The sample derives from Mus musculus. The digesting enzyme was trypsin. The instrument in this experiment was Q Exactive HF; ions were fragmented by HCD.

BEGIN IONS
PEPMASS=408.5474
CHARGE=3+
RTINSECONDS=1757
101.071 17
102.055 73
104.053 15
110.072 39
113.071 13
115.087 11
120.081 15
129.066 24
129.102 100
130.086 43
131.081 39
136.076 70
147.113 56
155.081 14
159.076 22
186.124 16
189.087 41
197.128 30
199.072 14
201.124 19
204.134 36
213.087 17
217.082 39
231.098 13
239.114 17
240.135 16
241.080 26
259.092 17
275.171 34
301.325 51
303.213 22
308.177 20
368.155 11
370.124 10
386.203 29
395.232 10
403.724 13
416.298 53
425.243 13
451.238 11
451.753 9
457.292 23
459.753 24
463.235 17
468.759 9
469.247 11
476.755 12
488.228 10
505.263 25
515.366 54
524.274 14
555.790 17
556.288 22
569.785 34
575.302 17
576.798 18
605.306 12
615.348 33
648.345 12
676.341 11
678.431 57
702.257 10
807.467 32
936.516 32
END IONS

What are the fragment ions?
{"102.055": "immonium E", "129.102": "y1-H2O+", "130.086": "y1-NH3+", "131.081": "a2+", "136.076": "immonium Y", "147.113": "y1+", "159.076": "b2+", "303.213": "y2+", "395.232": "y6-H2O++", "416.298": "y3+", "459.753": "y7-H2O++", "468.759": "y7++", "505.263": "EYVI internal", "515.366": "y4+", "524.274": "y8-H2O++", "576.798": "y9++", "678.431": "y5+", "807.467": "y6+", "936.516": "y7+"}

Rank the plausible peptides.
ASEEEYVIRK, 0.99

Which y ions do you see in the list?
y1, y2, y3, y4, y5, y6, y7 and y9.